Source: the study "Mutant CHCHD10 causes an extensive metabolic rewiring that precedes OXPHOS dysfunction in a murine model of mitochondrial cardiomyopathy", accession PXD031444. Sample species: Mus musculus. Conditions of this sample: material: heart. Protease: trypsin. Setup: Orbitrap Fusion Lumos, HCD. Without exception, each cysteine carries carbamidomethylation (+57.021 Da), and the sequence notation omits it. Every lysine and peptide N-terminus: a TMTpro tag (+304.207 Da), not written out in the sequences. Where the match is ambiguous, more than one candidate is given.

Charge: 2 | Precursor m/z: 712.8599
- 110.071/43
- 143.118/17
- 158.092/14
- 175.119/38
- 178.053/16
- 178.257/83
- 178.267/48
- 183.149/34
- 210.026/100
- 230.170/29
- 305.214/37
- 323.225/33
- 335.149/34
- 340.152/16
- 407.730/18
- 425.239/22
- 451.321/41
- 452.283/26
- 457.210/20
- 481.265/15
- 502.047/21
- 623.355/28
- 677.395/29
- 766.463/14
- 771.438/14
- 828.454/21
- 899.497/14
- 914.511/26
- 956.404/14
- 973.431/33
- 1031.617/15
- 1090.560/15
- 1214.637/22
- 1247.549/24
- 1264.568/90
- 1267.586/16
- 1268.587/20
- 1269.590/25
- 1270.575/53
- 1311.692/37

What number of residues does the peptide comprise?
Length: 9 residues.

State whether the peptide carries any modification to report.
No, there is none to report.

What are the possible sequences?
FGPAHFECR - 0.99

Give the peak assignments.
mz,ion
110.071,imm. H
158.092,y1-NH3
175.119,y1
305.214,whole tag
335.149,y2
407.730,b5^2
452.283,b1
481.265,b6^2
677.395,b4
956.404,y8-NH3
973.431,y8
1090.560,b7

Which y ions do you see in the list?
y1, y2 and y8.